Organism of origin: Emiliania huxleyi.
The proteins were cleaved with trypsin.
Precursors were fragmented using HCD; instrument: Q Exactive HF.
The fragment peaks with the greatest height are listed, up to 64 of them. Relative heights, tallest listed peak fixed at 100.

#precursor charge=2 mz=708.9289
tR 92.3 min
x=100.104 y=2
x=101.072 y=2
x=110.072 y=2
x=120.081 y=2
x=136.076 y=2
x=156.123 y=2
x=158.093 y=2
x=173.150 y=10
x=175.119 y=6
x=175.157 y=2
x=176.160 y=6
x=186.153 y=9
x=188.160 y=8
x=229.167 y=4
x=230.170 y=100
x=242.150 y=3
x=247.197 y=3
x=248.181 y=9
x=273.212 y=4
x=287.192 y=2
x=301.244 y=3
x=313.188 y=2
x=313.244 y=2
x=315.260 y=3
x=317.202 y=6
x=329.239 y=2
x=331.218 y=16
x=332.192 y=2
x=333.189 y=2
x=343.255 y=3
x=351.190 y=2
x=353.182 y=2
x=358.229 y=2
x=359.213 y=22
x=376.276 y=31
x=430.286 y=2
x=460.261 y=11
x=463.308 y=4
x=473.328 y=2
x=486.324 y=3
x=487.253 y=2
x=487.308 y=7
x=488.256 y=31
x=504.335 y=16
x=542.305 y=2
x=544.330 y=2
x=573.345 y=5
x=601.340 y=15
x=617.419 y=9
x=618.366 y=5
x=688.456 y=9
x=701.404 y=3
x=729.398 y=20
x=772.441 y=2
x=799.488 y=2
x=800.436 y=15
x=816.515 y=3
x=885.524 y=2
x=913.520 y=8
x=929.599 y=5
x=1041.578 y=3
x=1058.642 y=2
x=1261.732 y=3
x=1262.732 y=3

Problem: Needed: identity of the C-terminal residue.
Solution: Lysine, K.

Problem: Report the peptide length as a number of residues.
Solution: 8 residues in total.

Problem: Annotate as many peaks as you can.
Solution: 230.170 intact tag; 488.256 b2; 376.276 y1; 359.213 b1; 729.398 b4; 504.335 y2; 331.218 a1; 800.436 b5; 601.340 b3; 460.261 a2; 688.456 y4; 617.419 y3; 913.520 b6; 487.308 y2-NH3; 573.345 a3; 929.599 y6; 701.404 a4; 486.324 y2-H2O; 1041.578 b7; 816.515 y5; 242.150 internal LQ; 313.188 internal LQA; 1058.642 y7; 772.441 a5; 885.524 a6; 799.488 y5-NH3; 101.072 immonium Q

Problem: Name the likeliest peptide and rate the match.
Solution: [+229.1629]-EELQAIQK[+229.1629] - firm, 99%

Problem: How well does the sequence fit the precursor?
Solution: Theoretical m/z 708.9268; mass error +3.0 ppm.

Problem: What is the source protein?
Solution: Tr-type G domain-containing protein (EHUX00137_LOCUS26788, A0A6U8P4X7), residues 7 to 14 (other genes whose proteins hold it: 1).

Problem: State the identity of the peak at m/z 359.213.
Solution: m/z 359.213 is assigned as b1, that is, the first residue (E), charge 1+.